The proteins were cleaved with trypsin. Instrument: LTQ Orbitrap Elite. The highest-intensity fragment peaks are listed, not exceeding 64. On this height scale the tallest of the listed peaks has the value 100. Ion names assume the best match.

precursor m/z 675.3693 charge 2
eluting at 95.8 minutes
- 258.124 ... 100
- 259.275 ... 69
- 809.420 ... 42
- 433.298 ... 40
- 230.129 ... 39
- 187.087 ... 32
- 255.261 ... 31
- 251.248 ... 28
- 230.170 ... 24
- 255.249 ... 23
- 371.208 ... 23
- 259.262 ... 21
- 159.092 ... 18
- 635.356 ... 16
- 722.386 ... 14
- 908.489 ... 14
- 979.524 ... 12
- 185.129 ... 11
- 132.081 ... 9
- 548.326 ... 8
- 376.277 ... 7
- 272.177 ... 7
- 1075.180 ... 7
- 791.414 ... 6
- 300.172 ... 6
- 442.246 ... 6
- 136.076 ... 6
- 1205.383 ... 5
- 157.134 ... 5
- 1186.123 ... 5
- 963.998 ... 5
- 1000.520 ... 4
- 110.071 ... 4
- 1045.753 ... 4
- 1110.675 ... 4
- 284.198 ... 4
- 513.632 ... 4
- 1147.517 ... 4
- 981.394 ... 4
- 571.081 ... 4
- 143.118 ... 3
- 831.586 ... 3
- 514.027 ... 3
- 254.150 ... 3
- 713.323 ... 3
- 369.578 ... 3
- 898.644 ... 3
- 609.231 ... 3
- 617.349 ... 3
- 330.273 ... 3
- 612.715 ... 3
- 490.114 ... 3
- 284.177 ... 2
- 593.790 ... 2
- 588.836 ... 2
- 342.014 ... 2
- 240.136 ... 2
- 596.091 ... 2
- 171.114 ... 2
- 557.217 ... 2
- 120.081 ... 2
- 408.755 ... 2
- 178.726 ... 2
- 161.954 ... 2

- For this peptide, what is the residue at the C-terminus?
  K (lysine).

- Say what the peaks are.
  y1 376.277, y2 433.298, y3 548.326, y4 635.356, y5 722.386, y6 809.420, y7 908.489, y8 979.524, b2 258.124, b3 371.208, b4 442.246, y4-H2O 617.349, y6-H2O 791.414, a2 230.129, int(AV-CO) 143.118, int(LA-CO) 157.134, int(AV) 171.114, int(LA) 185.129, int(WL-CO) 272.177, int(LAV) 284.198, int(WL) 300.172, immonium W 159.092, whole tag 230.170

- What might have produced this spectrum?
  1) AWLAVSSSDGK(+229.16) (99%)

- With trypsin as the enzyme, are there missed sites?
  Missed sites: 0.

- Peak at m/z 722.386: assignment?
  m/z 722.386, ion y5, the last 5 residues (SSDGK), charge 1+.

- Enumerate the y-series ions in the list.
  y1, y2, y3, y4, y5, y6, y7 and y8.